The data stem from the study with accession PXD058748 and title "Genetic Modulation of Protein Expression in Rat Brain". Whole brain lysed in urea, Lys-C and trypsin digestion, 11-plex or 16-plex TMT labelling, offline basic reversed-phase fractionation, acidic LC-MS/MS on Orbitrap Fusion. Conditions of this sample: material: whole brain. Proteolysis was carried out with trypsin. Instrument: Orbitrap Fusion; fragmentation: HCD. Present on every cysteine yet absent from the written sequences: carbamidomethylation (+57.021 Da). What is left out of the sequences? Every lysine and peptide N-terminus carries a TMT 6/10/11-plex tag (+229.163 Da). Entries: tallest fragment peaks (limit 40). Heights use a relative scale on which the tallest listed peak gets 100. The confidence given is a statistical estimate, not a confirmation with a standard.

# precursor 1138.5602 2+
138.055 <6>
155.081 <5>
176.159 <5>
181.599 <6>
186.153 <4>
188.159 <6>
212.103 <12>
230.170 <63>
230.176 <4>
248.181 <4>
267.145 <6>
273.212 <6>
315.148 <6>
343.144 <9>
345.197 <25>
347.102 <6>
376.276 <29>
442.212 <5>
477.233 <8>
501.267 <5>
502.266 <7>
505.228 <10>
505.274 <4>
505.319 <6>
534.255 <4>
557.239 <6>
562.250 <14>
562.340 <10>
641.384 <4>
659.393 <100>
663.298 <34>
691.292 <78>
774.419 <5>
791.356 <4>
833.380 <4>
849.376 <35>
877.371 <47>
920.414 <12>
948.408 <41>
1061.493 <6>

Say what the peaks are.
- int. PG, 155.081
- int. PGG, 212.103
- whole tag, 230.170
- int. PGGM, 343.144
- b1, 345.197
- int. CGE, 347.102
- y1, 376.276
- int. PGGMV, 442.212
- a2, 477.233
- b2, 505.228
- y2, 505.319
- a3, 534.255
- int. PGGMVD, 557.239
- b3, 562.250
- y3, 562.340
- y4-H2O, 641.384
- y4, 659.393
- a4, 663.298
- b4, 691.292
- y5, 774.419
- a5, 849.376
- b5, 877.371
- a6, 920.414
- b6, 948.408
- b7, 1061.493

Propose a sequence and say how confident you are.
DCGEWAIPGGMVDPGEK
Confidence: firm